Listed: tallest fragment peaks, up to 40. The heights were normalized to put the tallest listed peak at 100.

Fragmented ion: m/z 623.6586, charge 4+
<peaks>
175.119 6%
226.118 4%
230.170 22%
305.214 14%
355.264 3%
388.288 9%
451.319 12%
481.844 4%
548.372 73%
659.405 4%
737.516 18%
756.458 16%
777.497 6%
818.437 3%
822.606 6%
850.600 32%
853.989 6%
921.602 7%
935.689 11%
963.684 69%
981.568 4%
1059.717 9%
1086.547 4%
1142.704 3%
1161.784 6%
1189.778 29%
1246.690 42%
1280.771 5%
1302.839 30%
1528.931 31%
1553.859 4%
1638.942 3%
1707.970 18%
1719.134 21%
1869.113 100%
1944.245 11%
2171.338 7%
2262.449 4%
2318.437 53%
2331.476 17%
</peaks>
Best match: (+304.21)-K(+304.21)LLPEPK(+304.21)PQPK(+304.21) - firm
Formula: C92[13C]28H203N19[15N]8O27
Theoretical neutral mass: 2490.6044 Da
Mass error: +0.4 ppm
Intensity explained: 54%
Cleavages seen: 7 of 10
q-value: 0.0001
Observed mass: 2490.605 Da
Fragment matches:
<peaks>
175.119 6% (?)
226.118 4% (int. PQ)
230.170 22% (?)
305.214 14% (cleaved tag)
355.264 3% (?)
388.288 9% (?)
451.319 12% (y1)
481.844 4% (?)
548.372 73% (y2)
659.405 4% (y3-NH3)
737.516 18% (b1)
756.458 16% (y4-NH3)
777.497 6% (?)
818.437 3% (?)
822.606 6% (a2)
850.600 32% (b2)
853.989 6% (?)
921.602 7% (?)
935.689 11% (a3)
963.684 69% (b3)
981.568 4% (int. PEPK(+304.21)PQ)
1059.717 9% (?)
1086.547 4% (?)
1142.704 3% (?)
1161.784 6% (a5)
1189.778 29% (b5)
1246.690 42% (?)
1280.771 5% (?)
1302.839 30% (y6)
1528.931 31% (y8)
1553.859 4% (?)
1638.942 3% (?)
1707.970 18% (?)
1719.134 21% (b7)
1869.113 100% (?)
1944.245 11% (b9)
2171.338 7% (?)
2262.449 4% (?)
2318.437 53% (?)
2331.476 17% (?)
</peaks>

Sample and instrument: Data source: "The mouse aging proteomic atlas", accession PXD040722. Organism of origin: Mus musculus. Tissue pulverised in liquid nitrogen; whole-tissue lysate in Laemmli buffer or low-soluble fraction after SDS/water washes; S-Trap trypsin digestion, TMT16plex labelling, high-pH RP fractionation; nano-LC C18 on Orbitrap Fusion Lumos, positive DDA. Sample conditions: strain: C57BL/6J; genotype: wild type; mixed in run: ages 6, 15, 24 and 30 months. The proteins had been digested by trypsin. The instrument used was Orbitrap Fusion Lumos.